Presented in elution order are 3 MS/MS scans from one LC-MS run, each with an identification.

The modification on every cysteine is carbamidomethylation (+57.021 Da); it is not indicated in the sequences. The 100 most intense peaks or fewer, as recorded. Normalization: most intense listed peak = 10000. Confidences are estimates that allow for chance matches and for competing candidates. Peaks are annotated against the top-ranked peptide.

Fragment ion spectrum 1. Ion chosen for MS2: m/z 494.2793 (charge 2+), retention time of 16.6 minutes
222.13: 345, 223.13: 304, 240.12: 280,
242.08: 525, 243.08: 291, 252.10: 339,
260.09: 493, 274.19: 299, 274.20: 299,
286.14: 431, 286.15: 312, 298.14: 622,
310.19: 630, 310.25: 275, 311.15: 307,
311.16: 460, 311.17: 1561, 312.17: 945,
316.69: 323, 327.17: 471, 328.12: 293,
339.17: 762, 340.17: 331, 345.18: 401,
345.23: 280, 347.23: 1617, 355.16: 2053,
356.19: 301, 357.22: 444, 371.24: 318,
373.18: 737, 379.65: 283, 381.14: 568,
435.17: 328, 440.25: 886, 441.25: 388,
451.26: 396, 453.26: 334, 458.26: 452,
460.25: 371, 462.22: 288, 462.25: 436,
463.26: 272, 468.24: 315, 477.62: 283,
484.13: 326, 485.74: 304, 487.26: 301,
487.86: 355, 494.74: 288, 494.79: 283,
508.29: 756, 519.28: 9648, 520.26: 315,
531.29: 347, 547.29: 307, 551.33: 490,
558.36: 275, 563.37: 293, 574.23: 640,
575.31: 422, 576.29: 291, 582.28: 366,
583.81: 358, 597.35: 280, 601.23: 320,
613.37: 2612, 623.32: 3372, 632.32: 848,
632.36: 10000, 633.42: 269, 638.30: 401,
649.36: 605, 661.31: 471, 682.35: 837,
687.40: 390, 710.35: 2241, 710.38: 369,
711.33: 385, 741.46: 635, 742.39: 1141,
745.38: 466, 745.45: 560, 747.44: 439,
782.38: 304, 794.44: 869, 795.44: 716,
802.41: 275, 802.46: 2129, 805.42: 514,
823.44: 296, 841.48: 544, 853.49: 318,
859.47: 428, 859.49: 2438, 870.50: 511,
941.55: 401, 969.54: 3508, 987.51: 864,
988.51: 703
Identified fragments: 242.08 int GDS-H2O; 260.09 int GDS; 316.69 y6(2+); 339.17 b4-NH3; 340.17 b4-NH3+i; 347.23 y3; 356.19 b4; 373.18 int LGDS; 508.29 b6-H2O; 519.28 y5; 623.32 b7-H2O; 632.36 y6; 710.35 b8-H2O; 711.33 b8-NH3; 745.45 y7; 802.46 y8; 841.48 y9-H2O; 859.49 y9
Interpretation: QGGILGDSIK (prob. 99%)
Calculated mass: 986.5397 Da | Share of listed intensity explained: 46% | Bonds covered: 6 of 9

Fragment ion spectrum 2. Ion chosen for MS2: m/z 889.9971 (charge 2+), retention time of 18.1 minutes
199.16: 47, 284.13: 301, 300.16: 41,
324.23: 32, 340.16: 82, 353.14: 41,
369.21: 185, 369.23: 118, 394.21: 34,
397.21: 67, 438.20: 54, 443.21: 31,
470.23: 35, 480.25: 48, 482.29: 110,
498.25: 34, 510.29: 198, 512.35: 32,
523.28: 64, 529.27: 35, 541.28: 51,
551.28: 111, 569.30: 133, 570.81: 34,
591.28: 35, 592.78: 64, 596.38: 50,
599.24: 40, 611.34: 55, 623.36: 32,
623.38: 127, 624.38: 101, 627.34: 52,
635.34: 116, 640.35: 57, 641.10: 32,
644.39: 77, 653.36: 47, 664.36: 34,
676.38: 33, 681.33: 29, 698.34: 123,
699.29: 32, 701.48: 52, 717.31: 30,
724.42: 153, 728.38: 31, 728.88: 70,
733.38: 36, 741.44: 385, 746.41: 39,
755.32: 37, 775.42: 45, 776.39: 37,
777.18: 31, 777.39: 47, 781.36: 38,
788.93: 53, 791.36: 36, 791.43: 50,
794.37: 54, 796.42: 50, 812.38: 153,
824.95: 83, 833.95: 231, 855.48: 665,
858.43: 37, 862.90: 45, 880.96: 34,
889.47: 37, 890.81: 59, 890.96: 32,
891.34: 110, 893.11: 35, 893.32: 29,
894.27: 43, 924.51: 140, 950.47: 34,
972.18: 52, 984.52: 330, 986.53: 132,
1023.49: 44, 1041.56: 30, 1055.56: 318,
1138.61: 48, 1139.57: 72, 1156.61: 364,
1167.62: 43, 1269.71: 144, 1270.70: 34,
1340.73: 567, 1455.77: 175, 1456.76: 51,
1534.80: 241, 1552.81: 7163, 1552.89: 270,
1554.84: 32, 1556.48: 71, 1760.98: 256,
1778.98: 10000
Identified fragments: 284.13 int PDA; 300.16 int DAL; 324.23 b3; 340.16 int PNQ; 397.21 int IPDA; 510.29 b5; 623.38 b6; 624.38 b6+i; 644.39 y5; 724.42 b7; 728.38 y13(2+); 741.44 y6; 855.48 y7; 924.51 b9; 984.52 y8; 1055.56 y9; 1138.61 y10-H2O; 1139.57 y10-NH3; 1156.61 y10; 1340.73 y12; 1455.77 y13; 1456.76 y13+i; 1534.80 y14-H2O; 1552.81 y14; 1778.98 precursor
Interpretation: LIPDALTAENPNQVKR (prob. 99%)
Calculated mass: 1777.9686 Da | Share of listed intensity explained: 82% | Bonds covered: 10 of 15

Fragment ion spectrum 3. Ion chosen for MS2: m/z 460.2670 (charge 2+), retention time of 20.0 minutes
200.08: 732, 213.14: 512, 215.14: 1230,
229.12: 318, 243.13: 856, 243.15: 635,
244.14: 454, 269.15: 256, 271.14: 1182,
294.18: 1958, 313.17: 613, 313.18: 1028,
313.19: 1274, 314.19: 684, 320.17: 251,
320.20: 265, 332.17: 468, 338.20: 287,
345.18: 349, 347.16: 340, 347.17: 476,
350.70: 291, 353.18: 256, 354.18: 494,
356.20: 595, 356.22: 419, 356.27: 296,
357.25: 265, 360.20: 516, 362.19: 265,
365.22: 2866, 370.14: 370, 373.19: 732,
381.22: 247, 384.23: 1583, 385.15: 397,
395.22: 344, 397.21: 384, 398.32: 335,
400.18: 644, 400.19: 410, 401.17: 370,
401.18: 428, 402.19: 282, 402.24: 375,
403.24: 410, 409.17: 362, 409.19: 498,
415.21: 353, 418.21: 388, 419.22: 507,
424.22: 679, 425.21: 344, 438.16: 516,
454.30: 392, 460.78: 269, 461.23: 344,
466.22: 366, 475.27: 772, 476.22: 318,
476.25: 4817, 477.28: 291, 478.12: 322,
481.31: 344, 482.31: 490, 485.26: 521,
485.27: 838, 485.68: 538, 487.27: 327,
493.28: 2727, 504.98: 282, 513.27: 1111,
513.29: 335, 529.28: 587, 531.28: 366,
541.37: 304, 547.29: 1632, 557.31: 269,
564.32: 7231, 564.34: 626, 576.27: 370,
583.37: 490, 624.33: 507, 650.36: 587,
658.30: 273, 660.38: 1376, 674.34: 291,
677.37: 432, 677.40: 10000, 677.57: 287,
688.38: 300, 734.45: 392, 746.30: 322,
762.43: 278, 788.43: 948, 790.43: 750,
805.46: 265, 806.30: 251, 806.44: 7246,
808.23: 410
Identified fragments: 243.13 b2; 271.14 int AQA; 294.18 y2; 313.19 int IAQ; 347.17 int QAF; 356.22 b3; 365.22 y3; 384.23 int IAQA; 395.22 y7-NH3(2+); 475.27 y4-H2O; 476.25 y4-NH3; 493.28 y4; 547.29 y5-NH3; 564.32 y5; 660.38 y6-NH3; 677.40 y6; 788.43 y7-H2O; 806.44 y7
Interpretation: LEIAQAFK (prob. 99%)
Calculated mass: 918.5175 Da | Share of listed intensity explained: 57% | Bonds covered: 6 of 7

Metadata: Peptides were generated by digestion with trypsin. MS instrument: timsTOF Pro.